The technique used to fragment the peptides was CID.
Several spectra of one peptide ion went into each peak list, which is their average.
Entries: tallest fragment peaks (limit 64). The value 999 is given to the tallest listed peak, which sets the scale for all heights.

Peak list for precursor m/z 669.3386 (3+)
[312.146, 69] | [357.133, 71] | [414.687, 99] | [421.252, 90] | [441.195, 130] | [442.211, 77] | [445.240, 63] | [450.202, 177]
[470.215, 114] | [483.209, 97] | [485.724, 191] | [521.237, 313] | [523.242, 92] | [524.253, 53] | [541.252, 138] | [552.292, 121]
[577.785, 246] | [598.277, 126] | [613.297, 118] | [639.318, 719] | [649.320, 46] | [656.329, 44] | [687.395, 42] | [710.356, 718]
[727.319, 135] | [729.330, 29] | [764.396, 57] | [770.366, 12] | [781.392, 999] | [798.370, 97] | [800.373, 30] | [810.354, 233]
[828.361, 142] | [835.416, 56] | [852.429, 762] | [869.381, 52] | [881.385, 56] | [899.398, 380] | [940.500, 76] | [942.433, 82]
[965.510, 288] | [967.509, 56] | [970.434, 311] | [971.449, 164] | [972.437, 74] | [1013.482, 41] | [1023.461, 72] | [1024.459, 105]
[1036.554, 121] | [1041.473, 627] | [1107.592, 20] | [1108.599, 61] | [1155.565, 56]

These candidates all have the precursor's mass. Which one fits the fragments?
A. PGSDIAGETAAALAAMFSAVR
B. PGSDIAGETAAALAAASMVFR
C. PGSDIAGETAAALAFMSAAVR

B, PGSDIAGETAAALAAASMVFR. Matched b and y ion counts: 15 for A, 18 for B and 14 for C.

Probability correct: 99%
Marked peaks: 357.13 b4, 421.25 y3, 470.22 b5, 523.24 b6-18, 524.25 b6-18 iso1, 541.25 b6, 552.29 y4, 598.28 b7, 639.32 y5, 710.36 y6, 727.32 b8, 781.39 y7, 800.37 a9, 810.35 b9-18, 828.36 b9, 835.42 y8-17, 852.43 y8, 881.39 b10-18, 899.40 b10, 942.43 a11, 965.51 y9, 970.43 b11, 971.45 b11 iso1, 972.44 b11 iso2, 1013.48 a12, 1023.46 b12-18, 1036.55 y10, 1041.47 b12, 1107.59 y11